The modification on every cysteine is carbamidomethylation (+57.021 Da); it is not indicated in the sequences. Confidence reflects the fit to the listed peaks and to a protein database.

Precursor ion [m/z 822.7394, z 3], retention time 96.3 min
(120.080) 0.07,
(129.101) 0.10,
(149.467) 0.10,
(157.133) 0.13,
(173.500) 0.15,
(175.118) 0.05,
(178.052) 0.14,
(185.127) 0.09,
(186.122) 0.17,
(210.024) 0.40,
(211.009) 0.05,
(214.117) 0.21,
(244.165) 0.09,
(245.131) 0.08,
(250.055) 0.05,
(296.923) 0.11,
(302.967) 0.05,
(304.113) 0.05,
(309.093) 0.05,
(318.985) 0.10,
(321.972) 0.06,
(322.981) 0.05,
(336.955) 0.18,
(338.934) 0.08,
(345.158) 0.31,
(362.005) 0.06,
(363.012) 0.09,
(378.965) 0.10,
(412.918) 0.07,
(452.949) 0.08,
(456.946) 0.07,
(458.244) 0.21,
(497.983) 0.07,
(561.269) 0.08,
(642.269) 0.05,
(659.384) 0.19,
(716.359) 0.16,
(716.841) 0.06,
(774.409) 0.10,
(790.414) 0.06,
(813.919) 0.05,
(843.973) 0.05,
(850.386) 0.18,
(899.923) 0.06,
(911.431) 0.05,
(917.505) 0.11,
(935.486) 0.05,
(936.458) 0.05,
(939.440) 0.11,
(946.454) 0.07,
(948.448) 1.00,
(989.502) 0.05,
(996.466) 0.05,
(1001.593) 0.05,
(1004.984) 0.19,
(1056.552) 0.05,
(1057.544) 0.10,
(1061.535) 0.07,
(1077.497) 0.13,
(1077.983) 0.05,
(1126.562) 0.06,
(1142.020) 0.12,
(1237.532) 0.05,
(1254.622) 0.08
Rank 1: NVMLLPVGSADDGAHSQN[Deamidated]EKLNR, probability 0.95
Elemental formula: C102H168N32O37S
Monoisotopic mass: 2465.1969 Da
Share of listed intensity explained: 44%
Bond coverage: 12 of 22
Protein match: Cytosolic non-specific dipeptidase (Cndp2, Q9D1A2)
Position in protein: 431-453
Observed mass: 2465.196 Da
Order taken from the database: N1-V2, G8-D12, G13-A14, S16-Q17, E19-N22
Matched peaks: 175.118 y1 | 186.122 a2 | 214.117 b2 | 245.131 ML internal | 345.158 b3 | 458.244 b4 | 659.384 y5 | 774.409 y6 | 850.386 y16++ | 899.923 y17++ | 939.440 y18-H2O++ | 948.448 y18++ | 989.502 y8 | 996.466 y19-NH3++ | 1004.984 y19++ | 1061.535 y20++ | 1126.562 y9 | 1254.622 y11

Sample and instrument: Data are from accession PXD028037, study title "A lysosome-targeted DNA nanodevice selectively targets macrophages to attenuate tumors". Sample origin: Mus musculus. Digestion enzyme: trypsin. Acquisition details: instrument Orbitrap Fusion Lumos, fragmentation HCD.